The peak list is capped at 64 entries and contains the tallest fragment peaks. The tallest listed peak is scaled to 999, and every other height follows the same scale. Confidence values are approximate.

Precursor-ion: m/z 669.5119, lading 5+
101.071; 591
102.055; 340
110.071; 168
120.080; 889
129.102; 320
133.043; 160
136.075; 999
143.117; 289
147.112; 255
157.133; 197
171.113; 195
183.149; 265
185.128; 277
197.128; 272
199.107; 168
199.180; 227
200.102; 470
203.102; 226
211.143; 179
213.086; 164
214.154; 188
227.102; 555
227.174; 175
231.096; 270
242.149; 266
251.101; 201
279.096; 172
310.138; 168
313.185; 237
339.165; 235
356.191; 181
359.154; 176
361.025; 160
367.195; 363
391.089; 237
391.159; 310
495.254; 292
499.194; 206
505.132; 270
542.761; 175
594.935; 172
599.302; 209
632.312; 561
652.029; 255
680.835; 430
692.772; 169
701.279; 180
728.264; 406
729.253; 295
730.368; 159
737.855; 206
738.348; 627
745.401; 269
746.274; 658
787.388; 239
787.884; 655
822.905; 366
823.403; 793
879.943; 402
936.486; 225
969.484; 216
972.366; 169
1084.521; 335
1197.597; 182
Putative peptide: QLNC(cam)DDPETEQAALLAVDYIN(deam)SHIHQGYK
Estimated confidence: 99%
Other possibilities: -
Modifications: carbamidomethylation on C4 and deamidation on N21 | Elemental formula: C144H219N39O51S | Calculated mass: 3342.5463 Da | Matched intensity: 79% | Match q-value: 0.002 | From protein: Alpha-2-HS-glycoprotein (AHSG, A0A5F5Q0V8) | Protein's organism: Equus caballus | Measured neutral mass: 3342.523 Da | Order not fixed by the main ion series: Q1-L2, C4-D6, P7-E8, T9-A13, S22-H23, G27-Y28
Ions assigned:
* 147.112 = y1
* 367.195 = y3
* 495.254 = y4
* 632.312 = y5
* 745.401 = y6
* 969.484 = y8
* 1084.521 = y9
* 542.761 = y9++
* 1197.597 = y10
* 599.302 = y10++
* 680.835 = y11++
* 738.348 = y12++
* 787.884 = y13++
* 823.403 = y14++
* 879.943 = y15++
* 936.486 = y16++
* 242.149 = b2
* 356.191 = b3
* 746.274 = b6
* 972.366 = b8
* 129.102 = y1-H2O
* 339.165 = b3-NH3
* 499.194 = b4-NH3
* 728.264 = b6-H2O
* 729.253 = b6-NH3
* 101.071 = a1
* 214.154 = a2
* 143.117 = internal-AV-CO
* 157.133 = internal-AL-CO
* 171.113 = internal-AV
* 185.128 = internal-AL
* 199.107 = internal-PE-CO
* 199.180 = internal-LL-CO
* 200.102 = internal-QA
* 203.102 = internal-ET-CO
* 213.086 = internal-DP
* 227.102 = internal-PE
* 227.174 = internal-LL
* 231.096 = internal-ET
* 251.101 = internal-DY-CO
* 279.096 = internal-DY
* 359.154 = internal-TEQ
* 391.089 = internal-C(cam)DD
* 505.132 = internal-NC(cam)DD
* 102.055 = immonium E
* 110.071 = immonium H
* 133.043 = immonium C(cam)
* 136.075 = immonium Y

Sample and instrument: The sample under study is from Equus caballus. Conditions of this sample: material: pregnant mare serum gonadotropin product; product: company A. The peptides result from digestion with trypsin. The measurements were made on Q Exactive.